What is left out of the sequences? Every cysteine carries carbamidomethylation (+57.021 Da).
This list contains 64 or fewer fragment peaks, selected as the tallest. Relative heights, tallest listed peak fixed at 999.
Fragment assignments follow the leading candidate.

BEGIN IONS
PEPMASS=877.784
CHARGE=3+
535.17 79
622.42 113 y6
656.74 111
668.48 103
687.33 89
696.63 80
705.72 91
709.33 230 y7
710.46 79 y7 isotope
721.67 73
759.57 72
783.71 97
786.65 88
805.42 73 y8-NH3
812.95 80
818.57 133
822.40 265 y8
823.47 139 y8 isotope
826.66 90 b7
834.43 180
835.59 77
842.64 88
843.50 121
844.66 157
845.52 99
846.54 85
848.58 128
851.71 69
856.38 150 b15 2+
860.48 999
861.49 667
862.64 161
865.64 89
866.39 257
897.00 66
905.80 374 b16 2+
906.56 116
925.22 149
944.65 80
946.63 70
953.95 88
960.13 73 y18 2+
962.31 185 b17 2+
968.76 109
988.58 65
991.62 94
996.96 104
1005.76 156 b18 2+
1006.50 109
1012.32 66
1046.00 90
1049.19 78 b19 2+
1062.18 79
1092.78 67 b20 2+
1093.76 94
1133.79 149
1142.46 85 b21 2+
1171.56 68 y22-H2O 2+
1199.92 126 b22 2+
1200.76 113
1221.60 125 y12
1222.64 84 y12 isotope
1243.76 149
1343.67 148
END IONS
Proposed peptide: DRVTQLLDQLEVGENVISSSVDSK (0.99)
PTMs: none
Elemental formula: C110H187N31O43
Calculated mass: 2630.3399 Da
Intensity explained: 29%
Bonds covered: 11 of 23
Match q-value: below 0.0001
Measured neutral mass: 2630.330 Da
Order taken from the database: D1-L6, D8-V12, G13-N15, S23-K24

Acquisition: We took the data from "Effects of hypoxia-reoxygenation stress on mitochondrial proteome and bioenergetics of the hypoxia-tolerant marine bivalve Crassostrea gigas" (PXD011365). Derived from Magallana gigas. Recorded for this sample: material: gill mitochondria; extract: phosphoprotein-enriched mitochondrial proteins. The digesting enzyme was trypsin. The fragment scans are low resolution (about ±0.5 m/z).